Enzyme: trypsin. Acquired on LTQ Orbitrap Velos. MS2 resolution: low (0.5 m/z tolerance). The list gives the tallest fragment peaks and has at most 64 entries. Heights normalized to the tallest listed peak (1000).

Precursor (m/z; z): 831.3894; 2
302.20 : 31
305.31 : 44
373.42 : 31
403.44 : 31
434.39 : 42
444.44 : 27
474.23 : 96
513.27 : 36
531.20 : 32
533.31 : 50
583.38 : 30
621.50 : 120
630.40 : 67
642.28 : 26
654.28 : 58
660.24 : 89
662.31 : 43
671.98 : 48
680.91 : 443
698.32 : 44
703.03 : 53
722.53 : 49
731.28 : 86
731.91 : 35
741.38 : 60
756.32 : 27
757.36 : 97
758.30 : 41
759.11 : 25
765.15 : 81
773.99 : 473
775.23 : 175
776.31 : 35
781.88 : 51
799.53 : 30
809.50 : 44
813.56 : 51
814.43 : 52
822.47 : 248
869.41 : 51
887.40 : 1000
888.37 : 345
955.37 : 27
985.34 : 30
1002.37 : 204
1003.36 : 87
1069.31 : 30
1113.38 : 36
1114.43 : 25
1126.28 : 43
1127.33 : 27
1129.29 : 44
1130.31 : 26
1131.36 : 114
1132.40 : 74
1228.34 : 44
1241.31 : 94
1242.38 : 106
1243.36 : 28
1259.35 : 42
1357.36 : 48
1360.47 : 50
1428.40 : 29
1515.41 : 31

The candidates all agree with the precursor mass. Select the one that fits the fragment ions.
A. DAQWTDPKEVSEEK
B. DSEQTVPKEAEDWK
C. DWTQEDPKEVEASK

It is C, DWTQEDPKEVEASK. Matched fragment ions of the b and y series: 5 for A, 6 for B and 24 for C.

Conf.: very strong
Fragment matches: 533.31 (y5); 662.31 (y6); 887.40 (y8); 1002.37 (y9); 1131.36 (y10); 630.40 (y11²⁺); 680.91 (y12²⁺); 773.99 (y13²⁺); 531.20 (b4); 660.24 (b5); 775.23 (b6); 1129.29 (b9); 1228.34 (b10); 869.41 (y8-H2O); 985.34 (y9-NH3); 1113.38 (y10-H2O); 621.50 (y11-H2O²⁺); 513.27 (b4-H2O); 642.28 (b5-H2O); 822.47 (prec-H2O²⁺); 776.31 (b6 13C); 888.37 (y8 13C); 1003.36 (y9 13C); 1130.31 (b9 13C); 1132.40 (y10 13C)